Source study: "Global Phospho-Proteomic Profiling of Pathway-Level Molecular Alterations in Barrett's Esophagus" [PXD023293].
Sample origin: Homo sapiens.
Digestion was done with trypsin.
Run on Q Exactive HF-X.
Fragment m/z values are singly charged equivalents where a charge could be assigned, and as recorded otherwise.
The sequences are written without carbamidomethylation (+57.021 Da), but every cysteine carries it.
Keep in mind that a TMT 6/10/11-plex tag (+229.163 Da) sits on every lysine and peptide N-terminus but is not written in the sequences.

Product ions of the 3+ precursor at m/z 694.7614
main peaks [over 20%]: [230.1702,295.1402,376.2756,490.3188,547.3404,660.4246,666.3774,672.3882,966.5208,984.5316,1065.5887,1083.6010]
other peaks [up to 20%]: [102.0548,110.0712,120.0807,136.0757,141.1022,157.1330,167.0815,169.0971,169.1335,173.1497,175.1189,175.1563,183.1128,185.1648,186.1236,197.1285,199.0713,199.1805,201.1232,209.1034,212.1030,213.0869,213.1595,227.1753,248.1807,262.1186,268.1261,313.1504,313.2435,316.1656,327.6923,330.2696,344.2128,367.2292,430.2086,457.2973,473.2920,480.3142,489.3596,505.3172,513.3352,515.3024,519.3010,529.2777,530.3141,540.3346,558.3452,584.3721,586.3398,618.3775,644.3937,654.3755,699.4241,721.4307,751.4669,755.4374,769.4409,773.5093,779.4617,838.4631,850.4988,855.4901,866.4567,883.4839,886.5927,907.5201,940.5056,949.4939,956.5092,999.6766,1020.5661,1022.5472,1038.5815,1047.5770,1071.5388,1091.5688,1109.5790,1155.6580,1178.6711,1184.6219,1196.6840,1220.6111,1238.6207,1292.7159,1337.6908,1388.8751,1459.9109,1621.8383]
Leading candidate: NLTNPNTVIILIGNK
Confidence: almost certain, 99%
Not ruled out: none found
Modifications: only the fixed ones; Molecular formula: C88[13C]8H166N22[15N]2O26; Calculated monoisotopic mass: 2081.2614 Da; Intensity explained: 66%; Organism: Homo sapiens; Observed mass: 2081.262 Da; Stretches of unproven order: none
Peaks accounted for: {"b7-18": 966.5208, "y3": 547.3404, "b7": 984.5316, "b4": 672.3882, "whole tag": 230.1702, "b8-18": 1065.5887, "y4": 660.4246, "y1": 376.2756, "int. TNP-18": 295.1402, "y2": 490.3188, "b8": 1083.6010, "y5": 773.5093, "int. NP": 212.1030, "b6": 883.4839, "b3": 558.3452, "y6": 886.5927, "b9": 1196.6840, "int. II-28": 199.1805, "int. II": 227.1753, "int. TNP": 313.1504, "b2": 457.2973, "b3-18": 540.3346, "y7": 999.6766, "b1": 344.2128, "int. TV": 201.1232, "b4-18": 654.3755, "y3-17": 530.3141, "y2-17": 473.2920, "b6-17": 866.4567, "b5": 769.4409, "a4": 644.3937, "int. VI-28": 185.1648, "int. TV-18": 183.1128, "b9-18": 1178.6711, "a6": 855.4901, "int. VI": 213.1595}